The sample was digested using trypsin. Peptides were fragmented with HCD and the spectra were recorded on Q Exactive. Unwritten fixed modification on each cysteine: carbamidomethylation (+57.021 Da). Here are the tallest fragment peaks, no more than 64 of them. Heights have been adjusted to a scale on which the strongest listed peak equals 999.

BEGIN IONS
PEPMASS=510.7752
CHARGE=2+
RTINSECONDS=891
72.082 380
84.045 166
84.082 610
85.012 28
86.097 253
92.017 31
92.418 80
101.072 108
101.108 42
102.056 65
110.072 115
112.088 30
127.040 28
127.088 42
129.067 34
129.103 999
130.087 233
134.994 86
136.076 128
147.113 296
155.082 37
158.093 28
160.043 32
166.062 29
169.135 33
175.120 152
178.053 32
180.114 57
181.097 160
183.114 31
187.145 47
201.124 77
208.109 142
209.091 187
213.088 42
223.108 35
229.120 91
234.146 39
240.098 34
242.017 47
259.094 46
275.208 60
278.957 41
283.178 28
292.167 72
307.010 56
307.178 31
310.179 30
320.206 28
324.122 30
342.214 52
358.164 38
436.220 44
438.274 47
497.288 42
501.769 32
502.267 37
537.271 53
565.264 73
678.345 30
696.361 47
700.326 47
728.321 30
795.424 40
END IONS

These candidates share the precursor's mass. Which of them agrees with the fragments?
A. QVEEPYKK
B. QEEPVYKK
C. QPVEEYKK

C
The b and y ions that match come to 3 for A, 3 for B and 5 for C.

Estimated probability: 0.99
Annotation:
* 129.103 = y1-H2O
* 84.082 = K-NH3 immonium
* 72.082 = V immonium
* 147.113 = y1
* 130.087 = y1-NH3
* 209.091 = b2-NH3
* 84.045 = E-H2O immonium
* 208.109 = b2-H2O
* 136.076 = Y immonium
* 101.072 = a1
* 565.264 = b5-H2O
* 102.056 = E immonium
* 275.208 = y2
* 438.274 = y3
* 696.361 = y5
* 436.220 = b4-H2O
* 101.108 = K immonium
* 795.424 = y6
* 358.164 = VEE internal
* 502.267 = parent-NH3++
* 501.769 = parent-H2O++
* 307.178 = b3-H2O
* 728.321 = b6-H2O
* 678.345 = y5-H2O